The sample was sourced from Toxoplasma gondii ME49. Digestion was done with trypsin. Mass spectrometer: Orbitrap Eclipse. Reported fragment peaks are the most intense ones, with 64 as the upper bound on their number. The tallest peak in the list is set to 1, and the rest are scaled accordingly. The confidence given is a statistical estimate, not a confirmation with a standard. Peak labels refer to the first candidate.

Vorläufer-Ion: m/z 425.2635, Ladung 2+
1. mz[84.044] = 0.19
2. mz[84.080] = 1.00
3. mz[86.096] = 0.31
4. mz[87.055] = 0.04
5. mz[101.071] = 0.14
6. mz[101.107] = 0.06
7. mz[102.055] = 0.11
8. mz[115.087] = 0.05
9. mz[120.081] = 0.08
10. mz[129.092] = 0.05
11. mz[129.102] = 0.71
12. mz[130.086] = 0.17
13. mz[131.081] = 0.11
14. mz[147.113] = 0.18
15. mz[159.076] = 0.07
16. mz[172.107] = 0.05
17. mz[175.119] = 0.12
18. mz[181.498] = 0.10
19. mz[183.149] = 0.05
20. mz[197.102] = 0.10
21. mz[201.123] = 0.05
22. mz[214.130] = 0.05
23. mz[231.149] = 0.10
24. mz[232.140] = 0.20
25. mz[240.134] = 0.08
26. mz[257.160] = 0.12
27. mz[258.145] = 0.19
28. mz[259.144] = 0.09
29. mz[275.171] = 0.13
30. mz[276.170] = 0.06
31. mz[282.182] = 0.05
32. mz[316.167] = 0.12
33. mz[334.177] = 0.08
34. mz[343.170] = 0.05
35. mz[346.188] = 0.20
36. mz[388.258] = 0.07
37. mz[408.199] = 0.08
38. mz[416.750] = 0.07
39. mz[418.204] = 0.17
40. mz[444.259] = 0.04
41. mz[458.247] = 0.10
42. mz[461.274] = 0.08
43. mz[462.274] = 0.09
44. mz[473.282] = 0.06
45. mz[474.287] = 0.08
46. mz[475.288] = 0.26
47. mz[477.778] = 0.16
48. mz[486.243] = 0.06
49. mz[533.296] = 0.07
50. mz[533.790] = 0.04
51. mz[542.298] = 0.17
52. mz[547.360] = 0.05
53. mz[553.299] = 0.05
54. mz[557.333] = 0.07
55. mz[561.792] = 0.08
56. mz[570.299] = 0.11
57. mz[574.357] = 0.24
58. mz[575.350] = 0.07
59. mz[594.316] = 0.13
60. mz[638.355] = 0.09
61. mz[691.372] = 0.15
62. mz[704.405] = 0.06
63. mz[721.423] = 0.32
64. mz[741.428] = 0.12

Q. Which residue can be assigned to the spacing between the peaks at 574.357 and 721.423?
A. A difference of 147.066 is observed; it matches phenylalanine (F), residue mass 147.068.

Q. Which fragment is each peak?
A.
147.113	y1
275.171	y2
388.258	y3
475.288	y4
574.357	y5
721.423	y6
276.170	b2
462.274	b4
575.350	b5
129.102	y1-H2O
130.086	y1-NH3
257.160	y2-H2O
258.145	y2-NH3
557.333	y5-NH3
704.405	y6-NH3
259.144	b2-NH3
444.259	b4-H2O
101.107	a1
547.360	a5
416.750	prec-NH3++
316.167	int FVS-H2O
334.177	int FVS
84.044	immonium Q-NH3
84.080	immonium K-NH3
86.096	immonium L/I
101.071	immonium Q
120.081	immonium F

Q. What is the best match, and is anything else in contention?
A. KFVSIQK
Reliability: 99%

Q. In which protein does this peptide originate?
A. Heat shock protein 90, putative (TGME49_244560, A0A125YHZ8), residues 635 to 641.

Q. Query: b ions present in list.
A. b2, b4 and b5.

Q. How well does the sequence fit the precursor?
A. A theoretical m/z of 425.2633 puts the error at +0.5 ppm.

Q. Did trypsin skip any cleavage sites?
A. missed=1; after K1.